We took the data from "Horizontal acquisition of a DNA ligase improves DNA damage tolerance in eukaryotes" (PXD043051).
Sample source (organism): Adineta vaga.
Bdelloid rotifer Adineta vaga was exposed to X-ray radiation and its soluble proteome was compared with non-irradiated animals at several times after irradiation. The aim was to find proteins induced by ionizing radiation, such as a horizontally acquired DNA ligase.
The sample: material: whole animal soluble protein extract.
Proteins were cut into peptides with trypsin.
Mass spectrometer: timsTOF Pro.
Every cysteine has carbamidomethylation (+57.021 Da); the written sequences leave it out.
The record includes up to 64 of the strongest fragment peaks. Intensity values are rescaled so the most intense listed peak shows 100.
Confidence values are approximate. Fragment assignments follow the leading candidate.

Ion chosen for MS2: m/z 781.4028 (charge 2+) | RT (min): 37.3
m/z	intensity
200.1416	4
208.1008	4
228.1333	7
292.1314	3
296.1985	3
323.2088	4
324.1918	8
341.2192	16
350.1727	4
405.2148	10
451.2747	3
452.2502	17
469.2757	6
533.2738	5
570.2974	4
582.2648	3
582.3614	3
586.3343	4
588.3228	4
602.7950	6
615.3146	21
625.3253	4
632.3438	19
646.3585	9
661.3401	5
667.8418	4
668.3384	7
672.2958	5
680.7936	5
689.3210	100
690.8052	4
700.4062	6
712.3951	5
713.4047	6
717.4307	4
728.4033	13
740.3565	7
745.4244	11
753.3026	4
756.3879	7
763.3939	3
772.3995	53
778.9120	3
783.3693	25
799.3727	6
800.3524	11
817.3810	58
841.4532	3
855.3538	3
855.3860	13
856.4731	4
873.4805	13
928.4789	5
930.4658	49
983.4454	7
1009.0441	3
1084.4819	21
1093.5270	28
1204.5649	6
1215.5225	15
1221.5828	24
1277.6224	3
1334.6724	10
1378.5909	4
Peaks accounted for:
y6: 689.3210
y7: 817.3810
y8: 930.4658
y9: 1093.5270
y10: 1221.5828
y11: 1334.6724
y11(2+): 667.8418
b2: 228.1333
b3: 341.2192
b4: 469.2757
b5: 632.3438
b6: 745.4244
b7: 873.4805
y6-NH3: 672.2958
y7-H2O: 799.3727
y7-NH3: 800.3524
y10-NH3: 1204.5649
b3-H2O: 323.2088
b3-NH3: 324.1918
b4-NH3: 452.2502
b5-NH3: 615.3146
b6-NH3: 728.4033
a2: 200.1416
a6: 717.4307
precursor-H2O(2+): 772.3995
int QY: 292.1314
int IQY: 405.2148
int QYIQ: 533.2738
Shortlist:
- QVIQYIQPNESSR (prob. 99%)
Mods: none
Molecular formula: C67H108N20O23
Calculated monoisotopic mass: 1560.7896 Da
Observed mass: 1560.791 Da
Residues the ladder does not order: Q1-V2, P8-R13